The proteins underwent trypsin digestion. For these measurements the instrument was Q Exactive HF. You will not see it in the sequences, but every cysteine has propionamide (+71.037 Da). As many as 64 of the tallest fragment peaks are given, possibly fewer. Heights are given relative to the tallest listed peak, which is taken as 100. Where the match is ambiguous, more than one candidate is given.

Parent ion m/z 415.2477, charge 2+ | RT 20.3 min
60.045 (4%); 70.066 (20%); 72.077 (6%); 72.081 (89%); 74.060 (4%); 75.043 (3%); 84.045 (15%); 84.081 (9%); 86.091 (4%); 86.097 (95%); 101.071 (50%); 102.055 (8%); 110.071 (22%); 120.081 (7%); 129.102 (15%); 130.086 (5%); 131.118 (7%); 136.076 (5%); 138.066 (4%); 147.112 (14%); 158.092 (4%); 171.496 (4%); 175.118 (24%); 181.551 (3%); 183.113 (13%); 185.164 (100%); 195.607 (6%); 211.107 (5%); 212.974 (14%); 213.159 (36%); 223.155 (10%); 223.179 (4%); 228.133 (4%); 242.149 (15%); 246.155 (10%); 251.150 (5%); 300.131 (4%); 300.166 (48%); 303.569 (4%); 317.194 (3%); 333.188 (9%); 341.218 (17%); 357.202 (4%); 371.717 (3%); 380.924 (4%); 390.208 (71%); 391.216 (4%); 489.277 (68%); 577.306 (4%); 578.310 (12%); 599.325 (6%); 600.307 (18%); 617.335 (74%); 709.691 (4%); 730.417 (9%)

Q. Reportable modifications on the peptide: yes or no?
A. No modifications to list.

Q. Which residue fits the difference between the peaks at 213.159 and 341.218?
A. Gap of 128.059 observed, consistent with residue mass 128.059 for glutamine (Q).

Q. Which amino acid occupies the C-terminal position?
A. It is arginine (R).

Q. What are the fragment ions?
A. 60.045 [immonium S], 72.081 [immonium V], 84.045 [immonium Q-NH3], 86.097 [immonium L/I], 101.071 [immonium Q], 158.092 [y1-NH3], 175.118 [y1], 185.164 [a2], 195.607 [y4++], 213.159 [b2], 228.133 [int(QV)], 242.149 [int(LQ)], 246.155 [y2], 300.166 [y6-H2O++], 333.188 [y3], 341.218 [b3], 357.202 [y7-NH3++], 390.208 [y4], 489.277 [y5], 599.325 [y6-H2O], 600.307 [y6-NH3], 617.335 [y6], 730.417 [y7]

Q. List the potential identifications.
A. VLQVGSAR [0.99]

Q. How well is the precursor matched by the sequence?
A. The error is -1.1 ppm relative to the theoretical m/z of 415.2482.

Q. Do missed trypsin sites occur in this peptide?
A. None.

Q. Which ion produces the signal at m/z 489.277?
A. The peak at m/z 489.277 is the ion y5, which here means the last 5 residues (VGSAR), charge 1+.

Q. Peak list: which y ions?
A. y1, y2, y3, y4, y5, y6 and y7.